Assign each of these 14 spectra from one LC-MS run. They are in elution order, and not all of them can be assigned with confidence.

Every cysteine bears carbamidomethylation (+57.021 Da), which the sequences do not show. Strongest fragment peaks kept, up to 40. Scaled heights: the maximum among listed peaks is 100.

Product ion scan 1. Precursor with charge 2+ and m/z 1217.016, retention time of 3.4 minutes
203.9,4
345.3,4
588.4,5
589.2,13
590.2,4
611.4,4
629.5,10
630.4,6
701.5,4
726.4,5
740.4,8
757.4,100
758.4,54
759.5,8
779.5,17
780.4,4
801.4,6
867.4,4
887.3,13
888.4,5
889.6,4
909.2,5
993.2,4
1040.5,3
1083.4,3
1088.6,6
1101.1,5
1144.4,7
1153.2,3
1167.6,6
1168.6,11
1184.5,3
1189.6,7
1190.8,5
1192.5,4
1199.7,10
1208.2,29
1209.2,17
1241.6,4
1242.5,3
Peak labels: 589.2: y5 | 590.2: y5 13C | 726.4: y6 | 1088.6: y20^2 | 1167.6: y10-17 | 1184.5: y10 | 1192.5: b11 | 1208.2: prec-18^2 | 1241.6: y11 | 1242.5: y11 13C
Call: EKSSQESGEETGSQENHPQ(deam)ESK
Reliability: 80%

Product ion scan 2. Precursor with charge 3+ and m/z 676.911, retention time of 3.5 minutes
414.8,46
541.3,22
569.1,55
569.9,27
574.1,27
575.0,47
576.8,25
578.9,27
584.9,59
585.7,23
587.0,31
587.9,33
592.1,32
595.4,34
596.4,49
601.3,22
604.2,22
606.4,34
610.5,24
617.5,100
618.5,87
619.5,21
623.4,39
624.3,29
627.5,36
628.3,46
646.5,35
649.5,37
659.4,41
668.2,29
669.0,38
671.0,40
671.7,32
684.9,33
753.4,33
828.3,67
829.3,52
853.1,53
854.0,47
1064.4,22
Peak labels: none
Call: not identified

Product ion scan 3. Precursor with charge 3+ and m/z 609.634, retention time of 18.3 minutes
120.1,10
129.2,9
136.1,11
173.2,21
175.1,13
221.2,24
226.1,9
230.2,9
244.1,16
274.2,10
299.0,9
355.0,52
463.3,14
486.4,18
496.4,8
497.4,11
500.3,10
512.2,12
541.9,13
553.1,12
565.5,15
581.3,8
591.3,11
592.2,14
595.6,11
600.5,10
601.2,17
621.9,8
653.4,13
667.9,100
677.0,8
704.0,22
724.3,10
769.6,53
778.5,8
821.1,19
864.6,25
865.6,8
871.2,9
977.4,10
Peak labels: 120.1: imm F | 175.1: y1 | 274.2: b3 | 500.3: y4-17 | 653.4: y11^2 | 704.0: y12^2 | 724.3: b7 | 821.1: y14^2 | 864.6: y15^2
Call: VSSFTDSNQQESITKR
Reliability: 99%
Matched intensity: 20%; Cleavages seen: 7 of 15; Termini: one end was not made by the enzyme

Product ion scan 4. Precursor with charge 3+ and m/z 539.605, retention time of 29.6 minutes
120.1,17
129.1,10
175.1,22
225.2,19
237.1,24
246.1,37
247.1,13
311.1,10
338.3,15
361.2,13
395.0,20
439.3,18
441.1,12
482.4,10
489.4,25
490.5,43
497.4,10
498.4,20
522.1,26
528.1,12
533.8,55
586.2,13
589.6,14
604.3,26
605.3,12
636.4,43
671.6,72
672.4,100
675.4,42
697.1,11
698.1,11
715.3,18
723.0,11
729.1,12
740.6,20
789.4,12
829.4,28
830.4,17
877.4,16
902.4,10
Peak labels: 120.1: imm F | 175.1: y1 | 225.2: b2 | 338.3: y6^2 | 361.2: y3 | 395.0: y7^2 | 439.3: b4 | 489.4: y4 | 498.4: b9-18^2 | 533.8: prec-18^3 | 604.3: y5 | 605.3: y5 13C | 675.4: y6 | 697.1: y12^2 | 715.3: b6 | 740.6: y13^2 | 829.4: b7 | 830.4: b7 13C | 902.4: y8
Call: HSTIFENLAN(deam)KADR
Reliability: 90%
Matched intensity: 44%; Cleavages seen: 10 of 13

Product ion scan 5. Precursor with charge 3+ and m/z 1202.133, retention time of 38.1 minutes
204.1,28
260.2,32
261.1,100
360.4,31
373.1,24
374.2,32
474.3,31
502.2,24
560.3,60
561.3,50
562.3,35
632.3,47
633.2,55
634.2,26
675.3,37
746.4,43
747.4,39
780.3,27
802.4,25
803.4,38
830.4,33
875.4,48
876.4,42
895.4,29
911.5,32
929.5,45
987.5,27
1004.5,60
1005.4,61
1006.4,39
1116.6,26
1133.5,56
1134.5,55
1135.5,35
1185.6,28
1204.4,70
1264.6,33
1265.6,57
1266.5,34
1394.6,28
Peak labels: 260.2: b2 | 261.1: y2 | 360.4: y3 | 374.2: y7^2 | 474.3: y4 | 561.3: y5 | 632.3: y6 | 633.2: b5 | 634.2: b5 13C | 780.3: b6 | 876.4: y8 | 895.4: b7 | 987.5: y9-18 | 1005.4: y9 | 1006.4: y9 13C | 1116.6: y10-18 | 1265.6: y11 | 1266.5: y11 13C | 1394.6: y12
Call: MQEDEFDQGNQEQ(deam)EDNSNAEMEEEN(deam)ASNVNK
Reliability: 15%
Other contenders: MQEDEFDQGNQ(deam)EQEDNSNAEMEEEN(deam)ASNVNK [15%]; MQEDEFDQ(deam)GNQEQEDNSNAEMEEEN(deam)ASNVNK [10%]; MQEDEFDQGNQ(deam)EQEDNSNAEMEEENASNVNK at M+1 [10%]

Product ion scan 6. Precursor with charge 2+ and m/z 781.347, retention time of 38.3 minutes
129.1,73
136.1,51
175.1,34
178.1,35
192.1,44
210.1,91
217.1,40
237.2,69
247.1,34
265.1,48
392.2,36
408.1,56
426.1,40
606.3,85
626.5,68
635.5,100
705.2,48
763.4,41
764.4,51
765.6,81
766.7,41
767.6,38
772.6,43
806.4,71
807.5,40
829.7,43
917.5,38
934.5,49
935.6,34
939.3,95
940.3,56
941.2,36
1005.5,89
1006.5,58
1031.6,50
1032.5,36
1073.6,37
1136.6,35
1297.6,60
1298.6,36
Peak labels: 129.1: y1-18 | 237.2: a2 | 247.1: b2-18 | 265.1: b2 | 392.2: y4 | 606.3: y6 | 705.2: y7 | 772.6: prec-18^2 | 806.4: y8 | 807.5: y8 13C | 1006.5: y10 | 1297.6: y12 | 1298.6: y12 13C
Call: YTCMAQ(deam)TVVDSASK
Reliability: 80%
Other contenders: YTCMAQTVVDSASK at M+1 [5%]
A deamidated peptide is hard to tell from a heavier isotope of the unmodified one.

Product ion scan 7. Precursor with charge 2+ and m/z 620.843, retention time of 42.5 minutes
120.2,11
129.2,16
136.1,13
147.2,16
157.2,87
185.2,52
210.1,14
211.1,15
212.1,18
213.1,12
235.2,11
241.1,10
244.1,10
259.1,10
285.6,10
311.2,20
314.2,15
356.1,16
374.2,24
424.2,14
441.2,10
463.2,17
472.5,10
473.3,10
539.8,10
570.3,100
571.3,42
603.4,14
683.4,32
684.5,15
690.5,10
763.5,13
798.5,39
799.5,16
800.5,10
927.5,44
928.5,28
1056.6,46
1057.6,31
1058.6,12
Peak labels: 129.2: y1-18 | 147.2: y1 | 157.2: a2 | 185.2: b2 | 285.6: y5^2 | 314.2: b3 | 374.2: y3 | 473.3: y4 | 570.3: y5 | 571.3: y5 13C | 683.4: y6 | 684.5: y6 13C | 798.5: y7 | 799.5: y7 13C | 927.5: y8 | 928.5: y8 13C | 1056.6: y9 | 1057.6: y9 13C
Call: ALEQ(deam)DLPVNIK
Reliability: 98%
Matched intensity: 69%; Cleavages seen: 8 of 10

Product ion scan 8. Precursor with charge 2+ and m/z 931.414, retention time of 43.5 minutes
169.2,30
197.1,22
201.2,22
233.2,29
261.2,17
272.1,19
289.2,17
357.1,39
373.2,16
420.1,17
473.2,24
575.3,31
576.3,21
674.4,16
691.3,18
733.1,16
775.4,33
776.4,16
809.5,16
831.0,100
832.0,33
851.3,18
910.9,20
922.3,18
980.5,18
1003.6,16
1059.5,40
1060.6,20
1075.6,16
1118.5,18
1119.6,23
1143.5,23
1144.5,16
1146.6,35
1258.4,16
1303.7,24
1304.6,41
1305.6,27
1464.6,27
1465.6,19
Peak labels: 233.2: a2 | 261.2: b2 | 272.1: y3-17 | 289.2: y3 | 420.1: y4 | 674.4: y7-17 | 691.3: y7 | 851.3: y8 | 922.3: prec-18^2 | 980.5: y9 | 1143.5: y10 | 1144.5: y10 13C | 1258.4: y11 or b10
Call: FIQSQDYQ(deam)CSALMGGR
Reliability: 99%
Matched intensity: 25%; Cleavages seen: 7 of 15

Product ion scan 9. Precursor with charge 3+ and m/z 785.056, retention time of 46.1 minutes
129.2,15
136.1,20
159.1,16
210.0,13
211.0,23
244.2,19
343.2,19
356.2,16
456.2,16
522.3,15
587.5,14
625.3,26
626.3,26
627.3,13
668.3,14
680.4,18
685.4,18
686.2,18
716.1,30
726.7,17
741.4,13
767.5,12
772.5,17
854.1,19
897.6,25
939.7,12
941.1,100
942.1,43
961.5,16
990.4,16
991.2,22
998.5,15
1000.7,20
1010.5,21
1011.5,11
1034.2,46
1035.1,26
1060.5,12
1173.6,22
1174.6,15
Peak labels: 136.1: imm Y | 343.2: y3 | 356.2: b4-18 | 456.2: b5-17 | 587.5: y10^2 | 625.3: y6 | 680.4: y11^2 | 716.1: y12^2 | 772.5: y13^2 | 854.1: y14^2 | 897.6: y15^2 | 941.1: y16^2 | 990.4: y17^2 | 1010.5: y9 | 1011.5: y9 13C | 1034.2: y18^2 | 1173.6: y10 | 1174.6: y10 13C
Call: ASQSVSSYLAWYQQ(deam)KPGQAPR
Reliability: 35%
Other contenders: ASQSVSSYLAWYQQKPGQ(deam)APR [35%]; ASQSVSSYLAWYQ(deam)QKPGQAPR [30%]
These differ only in where the modification sits.

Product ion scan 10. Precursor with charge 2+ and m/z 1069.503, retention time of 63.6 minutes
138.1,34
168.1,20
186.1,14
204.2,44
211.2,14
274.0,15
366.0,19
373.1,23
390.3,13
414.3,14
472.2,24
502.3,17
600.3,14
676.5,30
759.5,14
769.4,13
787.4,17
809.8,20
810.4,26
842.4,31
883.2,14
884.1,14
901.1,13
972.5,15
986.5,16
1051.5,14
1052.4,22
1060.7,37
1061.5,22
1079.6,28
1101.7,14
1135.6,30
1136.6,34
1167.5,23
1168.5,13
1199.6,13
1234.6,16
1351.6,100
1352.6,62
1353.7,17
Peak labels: 373.1: b3 | 472.2: y3 | 502.3: b4-18 | 600.3: b5-17 | 676.5: y12^2 | 769.4: b7-18 | 787.4: b7 | 842.4: y7 | 1051.5: b10-17 | 1052.4: y9-18 | 1060.7: prec-18^2 | 1167.5: y10 | 1168.5: y10 13C | 1351.6: y12 | 1352.6: y12 13C
Call: QDEFPGIPSPLDAAVECHR
Reliability: 90%
Matched intensity: 47%; Cleavages seen: 5 of 18; Termini: one end was not made by the enzyme

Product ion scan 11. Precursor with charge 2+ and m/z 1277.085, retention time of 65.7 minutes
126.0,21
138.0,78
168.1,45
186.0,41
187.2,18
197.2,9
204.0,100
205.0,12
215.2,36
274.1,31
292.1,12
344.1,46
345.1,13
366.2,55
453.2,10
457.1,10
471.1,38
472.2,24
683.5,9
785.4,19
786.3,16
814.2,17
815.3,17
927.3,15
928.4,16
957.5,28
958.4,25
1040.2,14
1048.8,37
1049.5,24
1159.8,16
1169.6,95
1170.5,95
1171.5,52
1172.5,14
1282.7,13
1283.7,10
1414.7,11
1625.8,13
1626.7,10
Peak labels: 197.2: b2-18 | 215.2: b2 | 274.1: y2 | 344.1: b3 | 457.1: b4 | 786.3: y6 | 927.3: b9 | 958.4: y8 | 1048.8: y19^2 | 1169.6: y21^2 | 1170.5: y10 | 1171.5: y10 13C | 1414.7: y12 | 1625.8: y14 | 1626.7: y14 13C
Call: TLEIPGNSDPNMIPDGDFN(deam)SYVR at M+1
Reliability: 80%

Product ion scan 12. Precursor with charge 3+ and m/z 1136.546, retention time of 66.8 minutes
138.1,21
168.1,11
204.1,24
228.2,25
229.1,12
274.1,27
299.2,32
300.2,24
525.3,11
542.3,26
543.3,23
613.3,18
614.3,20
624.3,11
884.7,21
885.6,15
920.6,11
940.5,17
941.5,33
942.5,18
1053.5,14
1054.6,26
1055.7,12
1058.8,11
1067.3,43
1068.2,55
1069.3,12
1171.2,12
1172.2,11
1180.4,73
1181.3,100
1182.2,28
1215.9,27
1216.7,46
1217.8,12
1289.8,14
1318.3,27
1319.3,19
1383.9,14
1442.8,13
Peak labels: 228.2: b2 | 274.1: y2 | 299.2: b3 | 525.3: y5-18 | 613.3: a6 | 614.3: y6 | 624.3: b6-17 | 884.7: y17^2 | 941.5: y9 | 942.5: y9 13C | 1054.6: y10 | 1055.7: y10 13C | 1058.8: y21-18^2 | 1067.3: y21^2 | 1180.4: y23^2 | 1289.8: y25^2 | 1318.3: y26^2 | 1383.9: y27^2 | 1442.8: y14
Call: VQALNDMGFAPEPAVVMGHSGEDLPMVAPGN(deam)VR at M+1
Reliability: 75%
Other contenders: VQ(deam)ALNDMGFAPEPAVVMGHSGEDLPMVAPGN(deam)VR [10%]; VQALN(deam)DMGFAPEPAVVMGHSGEDLPMVAPGN(deam)VR [5%]

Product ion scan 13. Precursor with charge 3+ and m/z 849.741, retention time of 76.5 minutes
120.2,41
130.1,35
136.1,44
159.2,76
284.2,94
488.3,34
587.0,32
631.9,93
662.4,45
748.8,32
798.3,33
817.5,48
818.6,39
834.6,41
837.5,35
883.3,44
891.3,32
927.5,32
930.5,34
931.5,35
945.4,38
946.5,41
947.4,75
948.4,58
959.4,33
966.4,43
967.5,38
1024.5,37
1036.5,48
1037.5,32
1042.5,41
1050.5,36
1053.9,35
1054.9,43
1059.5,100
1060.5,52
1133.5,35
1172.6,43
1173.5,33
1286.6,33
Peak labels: 120.2: imm F | 159.2: imm W | 488.3: y4 | 587.0: y10^2 | 631.9: b11^2 | 817.5: y7 | 945.4: y8 | 947.4: b9 | 948.4: b9 13C | 966.4: b17^2 | 1036.5: y17^2 | 1059.5: y9 | 1060.5: y9 13C | 1133.5: b10 | 1172.6: y10 | 1173.5: y10 13C
Call: SM(ox)GGKEDLIWELLNQAQ(deam)EHFGK
Reliability: 70%
Other contenders: SM(ox)GGKEDLIWELLNQ(deam)AQEHFGK [20%]
These differ only in where the modification sits.

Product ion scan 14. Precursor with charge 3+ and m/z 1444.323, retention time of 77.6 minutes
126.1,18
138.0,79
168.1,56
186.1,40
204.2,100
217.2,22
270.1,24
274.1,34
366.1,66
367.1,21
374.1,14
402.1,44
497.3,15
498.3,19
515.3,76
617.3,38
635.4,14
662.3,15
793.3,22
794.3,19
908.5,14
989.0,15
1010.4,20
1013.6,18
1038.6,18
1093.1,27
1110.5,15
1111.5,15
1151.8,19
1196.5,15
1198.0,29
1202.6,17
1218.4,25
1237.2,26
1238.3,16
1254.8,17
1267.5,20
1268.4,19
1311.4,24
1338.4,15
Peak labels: 168.1: y3^2 | 217.2: b2 | 270.1: b3-18 | 374.1: y4-18 or a4 | 402.1: b4 | 497.3: b5-18 | 498.3: b5-17 | 515.3: b5 | 662.3: b6 | 793.3: y7 | 908.5: y8 | 1110.5: y10
Call: DTANLFPQTSLTLHMWPDTEGTFN(deam)VECLTTDHYTGGMK at M+1
Reliability: 60%
Other contenders: DTANLFPQ(deam)TSLTLHMWPDTEGTFNVECLTTDHYTGGMK at M+1 [30%]

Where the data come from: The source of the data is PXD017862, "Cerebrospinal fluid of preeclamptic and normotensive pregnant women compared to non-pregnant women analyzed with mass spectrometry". Organism of origin: Homo sapiens. CSF (1 mL) taken before anesthetic administration, centrifuged within one hour, stored at -80 °C; label-free LC-MS/MS on an Orbitrap Fusion Lumos. Sample details: material: cerebrospinal fluid. Peptides were produced with trypsin as the protease. Acquisition: HCD on Orbitrap Fusion Lumos. Fragment tolerance: 0.5 m/z.